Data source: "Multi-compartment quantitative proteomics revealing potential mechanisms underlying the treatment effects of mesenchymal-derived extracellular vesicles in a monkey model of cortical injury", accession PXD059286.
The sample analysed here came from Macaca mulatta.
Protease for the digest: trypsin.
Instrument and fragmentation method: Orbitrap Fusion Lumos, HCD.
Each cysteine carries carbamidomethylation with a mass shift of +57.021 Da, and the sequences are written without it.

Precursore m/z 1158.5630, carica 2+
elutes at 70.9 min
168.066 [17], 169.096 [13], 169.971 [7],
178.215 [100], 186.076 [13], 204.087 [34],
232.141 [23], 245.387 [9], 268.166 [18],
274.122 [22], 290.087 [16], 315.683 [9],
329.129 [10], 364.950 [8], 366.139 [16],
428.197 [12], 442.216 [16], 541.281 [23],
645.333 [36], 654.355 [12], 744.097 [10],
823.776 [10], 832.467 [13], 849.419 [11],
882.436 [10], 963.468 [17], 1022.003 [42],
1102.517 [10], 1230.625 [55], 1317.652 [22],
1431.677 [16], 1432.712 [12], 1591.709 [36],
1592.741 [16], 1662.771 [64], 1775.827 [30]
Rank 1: ICPAVIACNSPGINGFP[Oxidation]GKDGR
P(correct): 70%
Observed mass: 2315.111 Da
Annotated peaks: {"int(PA)": 169.096, "y2": 232.141, "int(PAV)": 268.166, "b2": 274.122, "int(CPA)": 329.129, "int(CPAV)": 428.197, "b4": 442.216, "b5": 541.281, "y6": 645.333, "b6": 654.355, "y8": 849.419, "y9": 963.468, "y20^2+": 1022.003, "y12": 1230.625, "y13": 1317.652, "y14": 1431.677, "y15": 1591.709, "y16": 1662.771, "y17": 1775.827}